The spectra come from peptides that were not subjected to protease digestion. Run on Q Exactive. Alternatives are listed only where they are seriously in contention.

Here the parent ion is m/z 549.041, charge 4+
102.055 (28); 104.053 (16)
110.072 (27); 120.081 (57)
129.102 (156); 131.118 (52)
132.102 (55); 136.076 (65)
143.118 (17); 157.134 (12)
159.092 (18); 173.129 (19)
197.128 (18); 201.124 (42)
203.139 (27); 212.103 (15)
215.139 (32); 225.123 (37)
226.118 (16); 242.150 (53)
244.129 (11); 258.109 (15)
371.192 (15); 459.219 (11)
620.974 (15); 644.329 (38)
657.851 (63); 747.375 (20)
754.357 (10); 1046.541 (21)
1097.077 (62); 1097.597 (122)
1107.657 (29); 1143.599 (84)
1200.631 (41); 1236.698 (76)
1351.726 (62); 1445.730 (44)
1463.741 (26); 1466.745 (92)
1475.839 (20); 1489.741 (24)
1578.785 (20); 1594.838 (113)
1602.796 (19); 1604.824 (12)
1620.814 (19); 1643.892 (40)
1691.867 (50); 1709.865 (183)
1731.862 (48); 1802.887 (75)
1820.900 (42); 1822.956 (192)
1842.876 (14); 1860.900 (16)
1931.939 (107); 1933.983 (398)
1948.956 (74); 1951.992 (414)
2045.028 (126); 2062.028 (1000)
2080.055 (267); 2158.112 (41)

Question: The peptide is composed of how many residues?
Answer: A total of 18 residues.

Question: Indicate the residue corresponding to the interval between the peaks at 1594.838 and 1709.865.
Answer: The match is aspartate (D): gap 115.027, residue mass 115.027.

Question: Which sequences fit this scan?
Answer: IQELDKDDESLRKYKEAL
Assignment confidence: 0.99

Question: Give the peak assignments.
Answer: {"imm. E": 102.055, "y1": 132.102, "imm. Y": 136.076, "internal-SL-CO": 173.129, "internal-SL": 201.124, "y2": 203.139, "b2-NH3": 225.123, "b2": 242.150, "internal-DK": 244.129, "internal-QE": 258.109, "b3": 371.192, "parent++": 1097.077, "y9": 1107.657, "y10": 1236.698, "y11": 1351.726, "y12": 1466.745, "y13": 1594.838, "y14-H2O": 1691.867, "y14": 1709.865, "y15": 1822.956, "y16-H2O": 1933.983, "y16": 1951.992, "b17-NH3": 2045.028, "b17": 2062.028, "y17": 2080.055}

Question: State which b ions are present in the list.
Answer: b2, b3 and b17.